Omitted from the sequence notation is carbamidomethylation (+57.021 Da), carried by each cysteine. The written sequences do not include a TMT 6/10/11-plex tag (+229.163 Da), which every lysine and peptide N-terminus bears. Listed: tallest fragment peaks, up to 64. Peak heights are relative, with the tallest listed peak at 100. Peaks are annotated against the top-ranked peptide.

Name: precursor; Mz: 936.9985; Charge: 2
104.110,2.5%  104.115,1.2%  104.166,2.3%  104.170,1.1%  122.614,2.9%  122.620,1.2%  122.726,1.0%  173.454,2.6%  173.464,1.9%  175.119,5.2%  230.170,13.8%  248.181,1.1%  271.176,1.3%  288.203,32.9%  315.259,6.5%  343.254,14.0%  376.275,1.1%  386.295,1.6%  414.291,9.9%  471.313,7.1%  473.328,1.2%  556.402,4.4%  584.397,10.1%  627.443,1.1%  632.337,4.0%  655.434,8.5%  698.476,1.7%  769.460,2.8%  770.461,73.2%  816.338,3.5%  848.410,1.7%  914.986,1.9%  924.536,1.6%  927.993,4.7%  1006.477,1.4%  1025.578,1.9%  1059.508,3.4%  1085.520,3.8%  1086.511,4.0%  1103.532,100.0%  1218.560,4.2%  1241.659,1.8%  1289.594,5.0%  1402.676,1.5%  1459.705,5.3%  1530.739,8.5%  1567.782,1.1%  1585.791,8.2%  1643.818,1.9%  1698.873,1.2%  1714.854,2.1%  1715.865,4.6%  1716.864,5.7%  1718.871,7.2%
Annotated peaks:
- 175.119: y1+ +R
- 288.203: y2+ +L
- 632.337: y5+ +QTD
- 848.410: y7+ +SE
- 1006.477: y9+ +GT
- 1103.532: y10+ +P
- 1218.560: y11+ +D
- 1289.594: y12+ +A
- 1402.676: y13+ +L
- 1459.705: y14+ +G
- 1530.739: y15+ +A
- 343.254: b1+ +L
- 414.291: b2+ +A
- 471.313: b3+ +G
- 584.397: b4+ +L
- 655.434: b5+ +A
- 770.461: b6+ +D
- 924.536: b8+ +PG
- 1025.578: b9+ +T
- 1241.659: b11+ +SE
- 1585.791: b14+ +QTD
- 1698.873: b15+ +L
- 271.176: y2-NH3+
- 1085.520: y10-H2O+
- 1086.511: y10-NH3+
- 1567.782: b14-H2O+
- 315.259: a1+
- 386.295: a2+
- 556.402: a4+
- 627.443: a5+
- 927.993: p-H2O++
- 230.170: tag ion
Peptide matches:
  LAGLADPGTSEQTDLR | very high
Modifications: only the fixed ones; Formula: C76[13C]4H134N21[15N]O29; Monoisotopic mass: 1871.9792 Da; Error: +1.8 ppm; Backbone bonds with an ion: 12 of 15; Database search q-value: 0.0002; From protein: Testis-specific expressed protein 55 (TEX55, Q96M34); Order taken from the database: S10-E11, Q12-D14

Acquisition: Biological source: Homo sapiens. Recorded for this sample: material: sperm from semen; clinical group: normal. Peptides were generated by digestion with trypsin. The instrument in this experiment was Orbitrap Fusion; ions were fragmented by HCD.